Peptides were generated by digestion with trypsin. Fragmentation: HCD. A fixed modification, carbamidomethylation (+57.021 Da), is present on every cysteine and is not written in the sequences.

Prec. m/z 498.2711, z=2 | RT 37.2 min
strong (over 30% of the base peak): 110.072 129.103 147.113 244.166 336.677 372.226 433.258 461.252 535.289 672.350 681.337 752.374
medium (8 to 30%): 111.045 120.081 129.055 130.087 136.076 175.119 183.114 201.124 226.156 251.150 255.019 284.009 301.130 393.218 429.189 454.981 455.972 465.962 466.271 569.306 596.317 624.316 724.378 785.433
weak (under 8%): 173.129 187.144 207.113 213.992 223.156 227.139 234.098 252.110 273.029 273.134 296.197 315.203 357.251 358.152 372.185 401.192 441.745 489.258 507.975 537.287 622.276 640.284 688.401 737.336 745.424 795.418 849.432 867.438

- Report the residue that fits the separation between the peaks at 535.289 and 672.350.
  That is a gap of 137.061, so it matches histidine (H) (residue mass 137.059).

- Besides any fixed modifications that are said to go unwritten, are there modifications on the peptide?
  Reportable modification: yes; cyclisation to pyroglutamate on the N-terminus.

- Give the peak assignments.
  y1 147.113
y2 244.166
y3 315.203
y4 372.226
y5 535.289
y6 672.350
y6++ 336.677
y7 785.433
y7++ 393.218
b4 461.252
b5 624.316
b6 681.337
b7 752.374
b8 849.432
y1-H2O 129.103
y1-NH3 130.087
y2-H2O 226.156
y2-NH3 227.139
a2 183.114
a3 296.197
a4 433.258
a5 596.317
a7 724.378
IH-CO internal 223.156
IH internal 251.150
HY-CO internal 273.134
HY internal 301.130
HYG internal 358.152
HYGA internal 429.189
imm(H) 110.072
imm(Y) 136.076

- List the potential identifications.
  [Gln->pyro-Glu]-QVIHYGAPK
Assignment confidence: 0.99
Runners-up: none

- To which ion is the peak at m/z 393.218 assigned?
  The peak at m/z 393.218 is assigned to y7++, which represents the last 7 residues (IHYGAPK), charge 2+.

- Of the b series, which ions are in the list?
  b4, b5, b6, b7 and b8.

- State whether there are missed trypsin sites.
  Zero.

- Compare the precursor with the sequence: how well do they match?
  Against the calculated m/z of 498.2691, the error is +4.0 ppm.